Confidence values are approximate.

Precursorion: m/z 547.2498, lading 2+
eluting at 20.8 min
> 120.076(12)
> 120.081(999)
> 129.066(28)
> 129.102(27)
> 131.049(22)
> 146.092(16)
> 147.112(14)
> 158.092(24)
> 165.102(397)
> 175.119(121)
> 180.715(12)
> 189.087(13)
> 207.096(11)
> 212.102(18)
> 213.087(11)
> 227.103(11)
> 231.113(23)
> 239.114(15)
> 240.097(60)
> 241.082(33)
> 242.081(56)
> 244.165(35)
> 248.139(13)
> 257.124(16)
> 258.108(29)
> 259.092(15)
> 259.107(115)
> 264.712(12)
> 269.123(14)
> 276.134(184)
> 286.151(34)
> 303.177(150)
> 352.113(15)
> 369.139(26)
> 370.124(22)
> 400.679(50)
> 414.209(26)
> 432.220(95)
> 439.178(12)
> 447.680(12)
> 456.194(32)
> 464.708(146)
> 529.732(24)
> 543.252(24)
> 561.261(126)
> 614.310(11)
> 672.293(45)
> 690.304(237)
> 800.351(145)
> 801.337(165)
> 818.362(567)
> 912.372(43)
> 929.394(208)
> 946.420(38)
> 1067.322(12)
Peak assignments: 175.119 (y1 +R), 303.177 (y2 +Q), 432.220 (y3 +E), 561.261 (y4 +E), 690.304 (y5 +E), 818.362 (y6 +Q), 946.420 (y7 +Q), 276.134 (b2 +FQ), 158.092 (y1-NH3), 286.151 (y2-NH3), 414.209 (y3-H2O), 543.252 (y4-H2O), 672.293 (y5-H2O), 800.351 (y6-H2O), 801.337 (y6-NH3), 400.679 (y6-H2O 2+), 929.394 (y7-NH3), 464.708 (y7-H2O 2+), 259.107 (b2-NH3), 248.139 (a2), 240.097 (QE-H2O internal), 241.082 (EE-H2O internal), 257.124 (QQ internal), 258.108 (QE internal), 259.092 (EE internal), 120.081 (imm(F))
Proposed peptide: FQQEEEQR
Match confidence: confident, 99%
Mods: none
Chemical formula: C45H68N14O18
Theoretical neutral mass: 1092.4836 Da
Share of listed intensity explained: 79%
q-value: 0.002
Neutral mass: 1092.485 Da
Peptide ends: one end was not made by the enzyme

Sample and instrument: In terms of species, the sample is from Marchantia polymorpha. The protease used was trypsin. Fragment spectra were generated by HCD and measured on Orbitrap Exploris 480.